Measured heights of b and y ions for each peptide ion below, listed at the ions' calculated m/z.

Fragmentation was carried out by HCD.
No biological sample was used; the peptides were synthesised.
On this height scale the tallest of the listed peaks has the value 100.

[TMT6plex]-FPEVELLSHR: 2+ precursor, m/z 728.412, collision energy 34
m/z: 175.119; Int: 41 y1
m/z: 312.178; Int: 6 y2
m/z: 377.239; Int: 100 b1
m/z: 399.210; Int: 5 y3
m/z: 474.291; Int: 2 b2
m/z: 512.294; Int: 4 y4
m/z: 540.296; Int: 7 y9²⁺
m/z: 603.334; Int: 13 b3
m/z: 625.378; Int: 17 y5
m/z: 641.356; Int: 1 b9²⁺
m/z: 702.402; Int: 7 b4
m/z: 754.421; Int: 6 y6
m/z: 831.445; Int: 18 b5
m/z: 853.489; Int: 14 y7
m/z: 944.529; Int: 11 b6
m/z: 982.532; Int: 4 y8
m/z: 1057.613; Int: 10 b7
m/z: 1079.584; Int: 98 y9
m/z: 1144.645; Int: 9 b8
m/z: 1281.704; Int: 7 b9

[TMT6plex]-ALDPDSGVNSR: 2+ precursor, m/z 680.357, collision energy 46
m/z: 175.119; Int: 41 y1
m/z: 262.151; Int: 13 y2
m/z: 301.207; Int: 60 b1
m/z: 376.194; Int: 6 y3
m/z: 414.291; Int: 25 b2
m/z: 475.262; Int: 2 y4
m/z: 529.318; Int: 100 b3
m/z: 532.284; Int: 8 y5
m/z: 619.316; Int: 91 y6
m/z: 626.371; Int: 2 b4
m/z: 734.343; Int: 3 y7
m/z: 741.398; Int: 14 b5
m/z: 828.430; Int: 6 b6
m/z: 831.396; Int: 71 y8
m/z: 885.452; Int: 12 b7
m/z: 946.422; Int: 1 y9

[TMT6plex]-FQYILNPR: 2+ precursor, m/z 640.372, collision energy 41
m/z: 175.119; Int: 25 y1
m/z: 272.172; Int: 46 y2
m/z: 377.239; Int: 38 b1
m/z: 386.215; Int: 9 y3
m/z: 499.299; Int: 12 y4
m/z: 505.297; Int: 81 b2
m/z: 612.383; Int: 9 y5
m/z: 668.361; Int: 100 b3
m/z: 775.446; Int: 14 y6
m/z: 781.445; Int: 52 b4
m/z: 894.529; Int: 17 b5
m/z: 903.505; Int: 21 y7
m/z: 1008.572; Int: 9 b6

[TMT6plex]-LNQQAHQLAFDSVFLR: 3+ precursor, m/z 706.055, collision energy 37
m/z: 175.119; Int: 37 y1
m/z: 288.203; Int: 6 y2
m/z: 343.254; Int: 16 b1
m/z: 435.271; Int: 9 y3
m/z: 457.297; Int: 22 b2
m/z: 461.259; Int: 68 b6²⁺
m/z: 525.288; Int: 94 b7²⁺
m/z: 534.340; Int: 5 y4
m/z: 581.830; Int: 23 b8²⁺
m/z: 585.356; Int: 32 b3
m/z: 617.349; Int: 16 b9²⁺
m/z: 621.372; Int: 72 y5
m/z: 666.857; Int: 5 y11²⁺
m/z: 690.883; Int: 2 b10²⁺
m/z: 713.414; Int: 68 b4
m/z: 736.399; Int: 19 y6
m/z: 748.396; Int: 7 b11²⁺
m/z: 784.451; Int: 100 b5
m/z: 791.912; Int: 4 b12²⁺
m/z: 883.467; Int: 29 y7
m/z: 921.510; Int: 14 b6
m/z: 954.504; Int: 53 y8
m/z: 1049.569; Int: 2 b7
m/z: 1067.588; Int: 48 y9
m/z: 1195.647; Int: 24 y10
m/z: 1332.706; Int: 7 y11
m/z: 1403.743; Int: 2 y12

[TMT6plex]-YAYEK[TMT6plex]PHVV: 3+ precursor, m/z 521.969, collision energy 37
m/z: 217.155; Int: 4 y2
m/z: 354.214; Int: 3 y3
m/z: 393.234; Int: 3 b1
m/z: 451.266; Int: 3 y4
m/z: 464.271; Int: 9 b2
m/z: 557.321; Int: 100 b5²⁺
m/z: 605.847; Int: 9 b6²⁺
m/z: 627.334; Int: 8 b3
m/z: 674.377; Int: 16 b7²⁺
m/z: 756.377; Int: 6 b4

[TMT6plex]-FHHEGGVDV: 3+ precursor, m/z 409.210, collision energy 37
m/z: 118.086; Int: 30 y1
m/z: 233.113; Int: 11 y2
m/z: 257.652; Int: 2 b2²⁺
m/z: 326.182; Int: 32 b3²⁺
m/z: 377.239; Int: 28 b1
m/z: 390.703; Int: 26 b4²⁺
m/z: 419.214; Int: 34 b5²⁺
m/z: 447.725; Int: 50 b6²⁺
m/z: 497.259; Int: 3 b7²⁺
m/z: 514.298; Int: 100 b2
m/z: 554.772; Int: 3 b8²⁺
m/z: 651.356; Int: 7 b3
m/z: 894.442; Int: 2 b6

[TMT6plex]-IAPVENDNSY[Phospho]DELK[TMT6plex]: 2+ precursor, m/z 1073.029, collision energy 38
m/z: 343.254; Int: 100 b1
m/z: 376.276; Int: 63 y1
m/z: 414.291; Int: 91 b2
m/z: 489.360; Int: 30 y2
m/z: 511.344; Int: 10 b3
m/z: 610.413; Int: 17 b4
m/z: 618.402; Int: 40 y3
m/z: 733.429; Int: 13 y4
m/z: 739.455; Int: 14 b5
m/z: 853.498; Int: 5 b6
m/z: 901.906; Int: 2 y13²⁺
m/z: 968.525; Int: 14 b7
m/z: 976.459; Int: 5 y5
m/z: 1063.491; Int: 7 y6
m/z: 1082.568; Int: 5 b8
m/z: 1177.534; Int: 13 y7
m/z: 1292.561; Int: 4 y8
m/z: 1406.604; Int: 5 y9
m/z: 1527.657; Int: 3 b11
m/z: 1535.646; Int: 2 y10
m/z: 1634.715; Int: 3 y11
m/z: 1656.699; Int: 2 b12
m/z: 1731.768; Int: 5 y12

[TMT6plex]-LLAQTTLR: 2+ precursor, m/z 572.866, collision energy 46
m/z: 175.119; Int: 100 y1
m/z: 288.203; Int: 17 y2
m/z: 343.254; Int: 74 b1
m/z: 389.251; Int: 6 y3
m/z: 456.338; Int: 77 b2
m/z: 490.298; Int: 6 y4
m/z: 527.375; Int: 77 b3
m/z: 655.434; Int: 40 b4
m/z: 689.394; Int: 14 y6
m/z: 756.482; Int: 12 b5
m/z: 802.478; Int: 19 y7

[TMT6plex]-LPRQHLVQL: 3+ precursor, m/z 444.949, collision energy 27
m/z: 132.102; Int: 12 y1
m/z: 260.160; Int: 8 y2
m/z: 343.254; Int: 2 b1
m/z: 359.229; Int: 2 y3
m/z: 362.737; Int: 1 b4²⁺
m/z: 431.266; Int: 58 b5²⁺
m/z: 487.809; Int: 80 b6²⁺
m/z: 537.343; Int: 100 b7²⁺
m/z: 601.372; Int: 31 b8²⁺

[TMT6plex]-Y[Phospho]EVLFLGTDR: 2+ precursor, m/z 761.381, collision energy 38
m/z: 175.119; Int: 100 y1
m/z: 290.146; Int: 10 y2
m/z: 391.194; Int: 5 y3
m/z: 448.215; Int: 25 y4
m/z: 473.200; Int: 22 b1
m/z: 561.299; Int: 17 y5
m/z: 602.242; Int: 39 b2
m/z: 701.311; Int: 51 b3
m/z: 708.367; Int: 21 y6
m/z: 814.395; Int: 60 b4
m/z: 821.452; Int: 15 y7
m/z: 920.520; Int: 12 y8
m/z: 961.463; Int: 36 b5
m/z: 1049.563; Int: 10 y9
m/z: 1074.547; Int: 12 b6
m/z: 1131.569; Int: 4 b7
m/z: 1347.644; Int: 14 b9